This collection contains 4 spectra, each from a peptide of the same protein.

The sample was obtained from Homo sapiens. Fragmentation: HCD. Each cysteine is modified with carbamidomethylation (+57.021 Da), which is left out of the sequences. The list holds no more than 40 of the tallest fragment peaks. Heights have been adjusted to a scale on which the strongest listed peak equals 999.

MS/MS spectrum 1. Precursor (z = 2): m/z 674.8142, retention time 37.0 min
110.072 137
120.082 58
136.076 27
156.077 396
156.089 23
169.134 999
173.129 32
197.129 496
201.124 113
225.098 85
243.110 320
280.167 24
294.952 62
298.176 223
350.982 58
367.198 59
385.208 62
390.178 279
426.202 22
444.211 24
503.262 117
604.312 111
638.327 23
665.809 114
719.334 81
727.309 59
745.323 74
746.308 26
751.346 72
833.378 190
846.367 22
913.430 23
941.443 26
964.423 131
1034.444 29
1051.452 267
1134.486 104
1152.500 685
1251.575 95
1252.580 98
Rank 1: PVTSMNDTLFSH [very strong]
Annotation:
110.072	imm. H
120.082	imm. F
156.077	y1
169.134	a2
173.129	int VT-CO
197.129	b2
201.124	int VT
225.098	y2-H2O
243.110	y2
280.167	b3-H2O
298.176	b3
367.198	b4-H2O
385.208	b4
390.178	y3
444.211	int NDTL
503.262	y4
604.312	y5
665.809	prec-H2O 2+
719.334	y6
727.309	b7-H2O
745.323	b7
833.378	y7
846.367	b8
941.443	b9-H2O
964.423	y8
1051.452	y9
1134.486	y10-H2O
1152.500	y10
1251.575	y11
1252.580	y11 M+1

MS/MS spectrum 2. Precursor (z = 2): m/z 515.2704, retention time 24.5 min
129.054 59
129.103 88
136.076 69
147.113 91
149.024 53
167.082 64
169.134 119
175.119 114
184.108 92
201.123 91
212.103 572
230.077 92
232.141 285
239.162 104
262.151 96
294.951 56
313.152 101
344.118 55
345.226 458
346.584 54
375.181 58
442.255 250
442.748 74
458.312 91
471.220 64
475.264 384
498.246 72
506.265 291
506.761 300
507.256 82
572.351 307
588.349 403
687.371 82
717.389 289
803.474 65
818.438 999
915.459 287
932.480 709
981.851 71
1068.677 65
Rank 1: PNTELNVSR [very strong]
Annotation:
175.119	y1
184.108	a2
212.103	b2
262.151	y2
313.152	b3
475.264	y4
506.265	prec-H2O 2+
506.761	prec-NH3 2+
588.349	y5
717.389	y6
818.438	y7
915.459	y8-NH3
932.480	y8

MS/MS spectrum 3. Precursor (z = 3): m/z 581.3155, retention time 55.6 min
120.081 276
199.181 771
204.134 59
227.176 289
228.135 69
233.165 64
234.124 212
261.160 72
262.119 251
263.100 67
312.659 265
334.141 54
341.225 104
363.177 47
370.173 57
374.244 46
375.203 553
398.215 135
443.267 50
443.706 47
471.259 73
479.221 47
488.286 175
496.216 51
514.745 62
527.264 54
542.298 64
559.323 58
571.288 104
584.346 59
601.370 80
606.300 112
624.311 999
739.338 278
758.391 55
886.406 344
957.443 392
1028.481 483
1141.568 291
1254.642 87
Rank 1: LLNFLLAAFDPEGHGK [very strong]
Annotation:
120.081	imm. F
199.181	a2
204.134	y2
227.176	b2
228.135	int LN
233.165	int FL-CO
234.124	int NF-CO
261.160	int FL
262.119	int NF
263.100	int FD
312.659	y6 2+
334.141	int AFD
370.173	y7 2+
374.244	int FLL
375.203	int LNF
398.215	y4
443.706	y8 2+
471.259	b4-NH3
479.221	y9 2+
488.286	b4
514.745	y10 2+
571.288	y11 2+
584.346	b5-NH3
601.370	b5
606.300	y6-H2O
624.311	y6
739.338	y7
758.391	y14 2+
886.406	y8
957.443	y9
1028.481	y10
1141.568	y11
1254.642	y12

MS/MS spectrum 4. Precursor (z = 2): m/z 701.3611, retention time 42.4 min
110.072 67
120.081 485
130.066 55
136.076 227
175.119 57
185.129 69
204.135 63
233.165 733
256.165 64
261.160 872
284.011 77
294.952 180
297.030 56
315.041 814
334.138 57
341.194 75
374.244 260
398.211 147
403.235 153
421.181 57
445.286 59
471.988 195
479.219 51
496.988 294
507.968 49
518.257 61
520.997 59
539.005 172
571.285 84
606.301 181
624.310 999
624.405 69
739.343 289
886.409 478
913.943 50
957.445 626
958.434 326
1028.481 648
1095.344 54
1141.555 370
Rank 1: FLLAAFDPEGHGK [very strong]
Annotation:
110.072	imm. H
120.081	imm. F
185.129	int LA
204.135	y2
233.165	a2
256.165	int LAA
261.160	b2
334.138	int AFD
341.194	y3
374.244	b3
398.211	y4
403.235	int LAAF
421.181	int PEGH
445.286	b4
479.219	y9 2+
571.285	y11 2+
606.301	y6-H2O
624.310	y6
739.343	y7
886.409	y8
957.445	y9
1028.481	y10
1141.555	y11

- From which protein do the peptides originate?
  Dystrobrevin alpha (DTNA, Q9Y4J8).

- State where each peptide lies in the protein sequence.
  PNTELNVSR (72-80), LLNFLLAAFDPEGHGK (111-126), FLLAAFDPEGHGK (114-126), PVTSMNDTLFSH (341-352).

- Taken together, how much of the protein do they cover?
  Of the 743 residues in the protein, the peptides cover 37, or 5%.